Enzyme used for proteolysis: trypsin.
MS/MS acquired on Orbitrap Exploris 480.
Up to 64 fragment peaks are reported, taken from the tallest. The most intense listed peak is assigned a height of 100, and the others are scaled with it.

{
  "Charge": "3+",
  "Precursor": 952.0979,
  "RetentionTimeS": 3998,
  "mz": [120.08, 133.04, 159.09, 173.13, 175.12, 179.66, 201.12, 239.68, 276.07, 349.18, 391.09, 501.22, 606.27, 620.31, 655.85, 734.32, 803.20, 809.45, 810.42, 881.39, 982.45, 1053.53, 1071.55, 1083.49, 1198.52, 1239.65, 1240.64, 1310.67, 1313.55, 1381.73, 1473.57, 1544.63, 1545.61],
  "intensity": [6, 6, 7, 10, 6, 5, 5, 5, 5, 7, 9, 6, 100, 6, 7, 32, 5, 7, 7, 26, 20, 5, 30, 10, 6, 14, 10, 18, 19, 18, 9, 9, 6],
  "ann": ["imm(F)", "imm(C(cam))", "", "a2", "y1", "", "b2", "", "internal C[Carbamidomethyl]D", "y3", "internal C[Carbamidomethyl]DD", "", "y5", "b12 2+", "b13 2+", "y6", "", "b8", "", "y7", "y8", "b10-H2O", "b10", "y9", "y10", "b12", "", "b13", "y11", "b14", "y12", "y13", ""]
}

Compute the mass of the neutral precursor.
2853.272 Da, the result of (m/z minus 1.00728) times 3.

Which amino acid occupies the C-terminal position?
Arginine, R.

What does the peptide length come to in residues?
The peptide has 26 residues.

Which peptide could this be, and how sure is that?
SLLGSIHTFDPAAAC[Carbamidomethyl]DDTTFQPC[Carbamidomethyl]SSR, 0.99